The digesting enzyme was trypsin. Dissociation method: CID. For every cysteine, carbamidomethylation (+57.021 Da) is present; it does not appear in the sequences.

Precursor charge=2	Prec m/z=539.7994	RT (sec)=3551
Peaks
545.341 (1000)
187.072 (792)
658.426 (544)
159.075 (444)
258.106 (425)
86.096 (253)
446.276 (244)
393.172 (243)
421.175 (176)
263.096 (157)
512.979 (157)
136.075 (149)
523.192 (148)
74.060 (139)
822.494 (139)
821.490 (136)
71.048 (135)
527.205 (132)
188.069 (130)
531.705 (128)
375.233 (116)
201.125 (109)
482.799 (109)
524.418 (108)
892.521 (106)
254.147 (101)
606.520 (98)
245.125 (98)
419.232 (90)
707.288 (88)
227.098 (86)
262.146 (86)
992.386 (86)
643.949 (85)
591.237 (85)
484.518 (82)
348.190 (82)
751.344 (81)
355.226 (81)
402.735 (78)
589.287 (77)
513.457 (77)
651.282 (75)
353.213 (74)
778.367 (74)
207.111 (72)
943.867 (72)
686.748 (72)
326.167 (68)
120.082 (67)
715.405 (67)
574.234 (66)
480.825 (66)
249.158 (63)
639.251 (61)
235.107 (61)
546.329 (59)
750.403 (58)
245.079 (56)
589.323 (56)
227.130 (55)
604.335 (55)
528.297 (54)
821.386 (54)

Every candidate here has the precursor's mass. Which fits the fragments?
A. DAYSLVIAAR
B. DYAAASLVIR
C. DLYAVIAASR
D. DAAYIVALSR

Result: D, DAAYIVALSR. Matching the b and y ions to the spectrum gives 2 for A, 2 for B, 0 for C and 9 for D.

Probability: 99%
Identified fragments: 375.233: y(3), 446.276: y(4), 545.341: y(5), 658.426: y(6), 821.490: y(7), 892.521: y(8), 187.072: b(2), 258.106: b(3), 421.175: b(4), 245.125: y(2)-NH3, 402.735: y(7)-NH3++, 159.075: a(2), 201.125: int LS, 207.111: int AY-CO, 235.107: int AY, 348.190: int AYI, 419.232: int AAYI, 86.096: imm L/I, 136.075: imm Y, 822.494: y(7) isotope